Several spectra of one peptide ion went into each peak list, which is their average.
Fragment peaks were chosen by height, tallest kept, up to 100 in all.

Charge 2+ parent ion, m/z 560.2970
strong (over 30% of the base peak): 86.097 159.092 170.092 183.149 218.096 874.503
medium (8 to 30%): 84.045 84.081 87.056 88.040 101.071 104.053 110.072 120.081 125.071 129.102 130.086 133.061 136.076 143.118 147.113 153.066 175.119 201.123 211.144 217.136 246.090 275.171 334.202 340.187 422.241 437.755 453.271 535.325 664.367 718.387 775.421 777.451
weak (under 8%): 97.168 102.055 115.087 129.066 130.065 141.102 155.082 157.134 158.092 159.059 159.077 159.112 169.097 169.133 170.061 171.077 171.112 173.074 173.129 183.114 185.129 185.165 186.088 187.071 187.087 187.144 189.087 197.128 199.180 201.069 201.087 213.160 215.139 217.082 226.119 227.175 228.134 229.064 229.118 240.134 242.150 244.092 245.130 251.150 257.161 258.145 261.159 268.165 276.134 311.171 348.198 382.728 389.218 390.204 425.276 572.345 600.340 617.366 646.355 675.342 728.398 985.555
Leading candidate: NMPIELFQK (99%)
Mods: none | Elemental formula: C51H82N12O14S | Monoisotopic mass: 1118.5794 Da | Bond coverage: 7 of 8
Annotated peaks:
  84.05 E-H2O immonium
  84.08 K-NH3 immonium
  86.10 L/I immonium
  87.06 a1
  101.07 Q immonium
  102.06 E immonium
  104.05 M immonium
  120.08 F immonium
  129.10 y1-H2O
  130.09 y1-NH3
  147.11 y1
  218.10 a2
  229.06 b2-NH3
  246.09 b2
  257.16 y2-H2O
  258.15 y2-NH3
  268.17 y4 2+
  275.17 y2
  340.19 internal PIE
  389.22 internal LFQ
  390.20 internal ELF
  422.24 y3
  437.76 y7 2+
  453.27 internal PIEL
  535.33 y4
  600.34 internal PIELF
  646.36 y5-H2O
  664.37 y5
  728.40 internal PIELFQ
  777.45 y6
  874.50 y7

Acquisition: Organism: Escherichia coli. Fragmentation was carried out by HCD.